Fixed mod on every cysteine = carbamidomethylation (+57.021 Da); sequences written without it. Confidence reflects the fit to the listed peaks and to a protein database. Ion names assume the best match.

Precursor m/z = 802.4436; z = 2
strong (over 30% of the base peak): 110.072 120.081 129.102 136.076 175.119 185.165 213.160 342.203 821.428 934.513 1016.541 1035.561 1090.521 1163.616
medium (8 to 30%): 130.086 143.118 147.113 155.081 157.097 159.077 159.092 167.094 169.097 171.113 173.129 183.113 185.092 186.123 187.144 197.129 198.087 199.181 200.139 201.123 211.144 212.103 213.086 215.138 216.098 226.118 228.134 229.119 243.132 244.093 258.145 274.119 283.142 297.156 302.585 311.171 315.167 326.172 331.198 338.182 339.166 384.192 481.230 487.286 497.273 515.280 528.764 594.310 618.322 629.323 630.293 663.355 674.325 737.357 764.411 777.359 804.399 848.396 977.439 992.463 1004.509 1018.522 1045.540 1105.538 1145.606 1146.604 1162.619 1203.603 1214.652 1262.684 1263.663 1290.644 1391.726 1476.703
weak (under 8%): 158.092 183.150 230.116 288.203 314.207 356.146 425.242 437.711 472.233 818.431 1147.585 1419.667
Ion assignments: y1 +R 175.119; y2 +L 288.203; y5 +NNF 663.355; y6 +T 764.411; y7 +G 821.428; y8 +L 934.513; y9 +T 1035.561; y10 +Q 1163.616; y11 +V 1262.684; y12 +E 1391.726; b2 +VL 213.160; b3 +E 342.203; y1-NH3 158.092; y7-NH3 804.399; y9-NH3 1018.522; y10-H2O 1145.606; y10-NH3 1146.604; a2 185.165; a3 314.207; imm(F) 120.081
Ranked matches: {"VLEVQTLGTNNFLR": "almost certain, 99%"}
Chemical formula: C71H118N20O22
Monoisotopic mass: 1602.8730 Da
Precursor mass error: -0.2 ppm
Bonds covered: 10 of 13
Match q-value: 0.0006
Protein: Mitochondrial proton/calcium exchanger protein (GEV33_014153, A0A8J6H7E7)
Residues whose order the peaks leave open: V1-L2, N10-F12

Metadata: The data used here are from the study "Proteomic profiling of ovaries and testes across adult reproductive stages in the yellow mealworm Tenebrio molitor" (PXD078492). Sample: Tenebrio molitor. The sample: material: ovary; time: 1 days post-eclosion. Proteins were digested with trypsin. Acquisition: HCD on Q Exactive HF.